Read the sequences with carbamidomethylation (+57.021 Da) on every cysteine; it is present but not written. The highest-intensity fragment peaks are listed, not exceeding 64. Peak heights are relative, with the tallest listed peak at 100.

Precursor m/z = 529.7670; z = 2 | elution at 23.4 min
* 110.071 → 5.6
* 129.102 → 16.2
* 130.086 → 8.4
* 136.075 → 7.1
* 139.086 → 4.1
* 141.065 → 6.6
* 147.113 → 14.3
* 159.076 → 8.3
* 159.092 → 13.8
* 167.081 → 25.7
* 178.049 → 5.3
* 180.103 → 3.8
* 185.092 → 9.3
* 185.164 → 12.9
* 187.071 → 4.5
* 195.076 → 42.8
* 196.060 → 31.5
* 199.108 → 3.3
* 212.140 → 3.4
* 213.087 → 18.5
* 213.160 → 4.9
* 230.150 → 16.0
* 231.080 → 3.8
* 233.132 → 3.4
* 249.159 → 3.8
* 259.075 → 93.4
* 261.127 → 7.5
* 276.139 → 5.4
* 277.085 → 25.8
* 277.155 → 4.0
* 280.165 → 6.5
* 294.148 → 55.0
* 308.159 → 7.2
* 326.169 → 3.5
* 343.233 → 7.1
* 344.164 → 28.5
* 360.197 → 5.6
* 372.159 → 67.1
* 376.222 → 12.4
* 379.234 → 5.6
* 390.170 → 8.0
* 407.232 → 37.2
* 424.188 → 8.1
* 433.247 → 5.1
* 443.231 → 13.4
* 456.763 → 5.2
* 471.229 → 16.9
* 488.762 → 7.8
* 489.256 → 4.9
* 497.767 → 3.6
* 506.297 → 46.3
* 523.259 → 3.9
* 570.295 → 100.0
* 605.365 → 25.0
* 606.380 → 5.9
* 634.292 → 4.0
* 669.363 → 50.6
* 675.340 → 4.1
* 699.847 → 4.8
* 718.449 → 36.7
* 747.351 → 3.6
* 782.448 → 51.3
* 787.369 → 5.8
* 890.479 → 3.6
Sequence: EM(ox)LVYIM(ox)K
Estimated confidence: secure, 99%
Other candidates: none
PTMs: oxidation on M2 and oxidation on M7
Molecular formula: C47H79N9O14S2
Theoretical neutral mass: 1057.5188 Da
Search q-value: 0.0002
Measured neutral mass: 1057.519 Da
Peak assignments:
y4: 570.295
b2-H2O: 259.075
b3-H2O: 372.159
y2: 294.148
y6: 782.448
y5: 669.363
y4-CH4SO: 506.297
y3: 407.232
y6-CH4SO: 718.449
b2: 277.085
y5-CH4SO: 605.365
b2-CH4SO: 213.087
b4-H2O: 471.229
y1-H2O: 129.102
y2-CH4SO: 230.150
y1: 147.113
int(LV-CO): 185.164
int(LVY): 376.222
y1-NH3: 130.086
int(YIM(ox)): 424.188
b3: 390.170
int(M(ox)L): 261.127
imm. Y: 136.075
y3-CH4SO: 343.233
int(M(ox)LV): 360.197
y2-H2O: 276.139
int(LV): 213.160
int(YI): 277.155
b5-H2O: 634.292
int(M(ox)LVY): 523.259
int(YI-CO): 249.159
precursor-CH4SO(2+): 497.767
b3-CH4SO: 326.169
int(M(ox)L-CO): 233.132

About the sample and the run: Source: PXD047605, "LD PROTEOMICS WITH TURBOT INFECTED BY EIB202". The specimen is from Scophthalmus maximus. Sample details: material: liver lipid droplets; time: 48 hours post-injection; treatment: PBS injection (control). Digestion enzyme: trypsin. Mass spectrometer: Q Exactive HF. Fragmentation method: HCD.